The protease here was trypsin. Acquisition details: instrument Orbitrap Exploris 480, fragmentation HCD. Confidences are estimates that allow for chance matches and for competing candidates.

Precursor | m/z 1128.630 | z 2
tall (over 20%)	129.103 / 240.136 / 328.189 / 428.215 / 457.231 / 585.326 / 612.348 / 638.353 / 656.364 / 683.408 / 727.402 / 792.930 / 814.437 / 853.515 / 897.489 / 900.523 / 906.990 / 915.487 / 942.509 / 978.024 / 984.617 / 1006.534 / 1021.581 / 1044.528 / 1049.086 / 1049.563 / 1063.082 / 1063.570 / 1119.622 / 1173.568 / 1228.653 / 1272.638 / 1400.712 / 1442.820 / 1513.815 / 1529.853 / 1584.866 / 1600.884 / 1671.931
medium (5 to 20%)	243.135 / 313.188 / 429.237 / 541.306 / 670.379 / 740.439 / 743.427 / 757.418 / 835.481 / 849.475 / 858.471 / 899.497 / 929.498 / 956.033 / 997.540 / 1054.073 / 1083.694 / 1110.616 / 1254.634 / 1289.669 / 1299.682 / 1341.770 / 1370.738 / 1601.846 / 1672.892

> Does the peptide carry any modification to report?
No, there is none to report.

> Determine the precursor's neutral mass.
2255.245 Da, which is the difference m/z − 1.00728 multiplied by 2.

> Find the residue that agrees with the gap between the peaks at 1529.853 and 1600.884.
The step is 71.031; alanine (A) has residue mass 71.037 and matches it.

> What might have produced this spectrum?
VDLEKAASTEEVKLALDAAGLL (prob. 0.99)

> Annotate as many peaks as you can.
y8 = 743.427 | y10 = 984.617 | y11 = 1083.694 | y13 = 1341.770 | y14 = 1442.820 | y15 = 1529.853 | y16 = 1600.884 | y17 = 1671.931 | y18++ = 900.523 | y20++ = 1021.581 | b3 = 328.189 | b4 = 457.231 | b5 = 585.326 | b6 = 656.364 | b7 = 727.402 | b8 = 814.437 | b9 = 915.487 | b10 = 1044.528 | b11 = 1173.568 | b12 = 1272.638 | b14 = 1513.815 | b14++ = 757.418 | b15 = 1584.866 | b15++ = 792.930 | b16++ = 849.475 | b17++ = 906.990 | b18++ = 942.509 | b19++ = 978.024 | b20++ = 1006.534 | b21++ = 1063.082 | y6-H2O = 541.306 | y19-H2O++ = 956.033 | b6-H2O = 638.353 | b12-H2O = 1254.634 | b20-H2O++ = 997.540 | b21-H2O++ = 1054.073 | a4 = 429.237 | precursor-H2O++ = 1119.622 | int. LE = 243.135 | int. AAGL = 313.188

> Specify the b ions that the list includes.
b3, b4, b5, b6, b7, b8, b9, b10, b11, b12, b14, b15, b16, b17, b18, b19, b20 and b21.

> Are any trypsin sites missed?
2, located after K5 and K13.

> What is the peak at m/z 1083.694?
The ion y11 accounts for m/z 1083.694: the last 11 residues (VKLALDAAGLL), charge 1+.

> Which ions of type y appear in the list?
y8, y10, y11, y13, y14, y15, y16, y17, y18 and y20.